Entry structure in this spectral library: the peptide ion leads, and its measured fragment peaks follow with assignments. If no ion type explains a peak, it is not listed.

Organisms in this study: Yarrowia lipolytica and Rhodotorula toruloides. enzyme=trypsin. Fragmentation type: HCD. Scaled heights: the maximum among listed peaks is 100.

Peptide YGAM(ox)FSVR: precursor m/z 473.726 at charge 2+
120.080 8 imm. F
136.075 100 imm. Y
175.118 15 y1
193.097 7 a2
221.091 34 b2
292.127 11 b3
328.165 9 y5 2+
361.219 16 y3
363.684 9 y6 2+
441.726 19 parent-CH4SO 2+
508.287 39 y4
591.324 11 y5-CH4SO
655.321 25 y5
662.360 13 y6-CH4SO
719.379 41 y7-CH4SO
726.360 22 y6
783.381 68 y7
Conf.: firm, 99%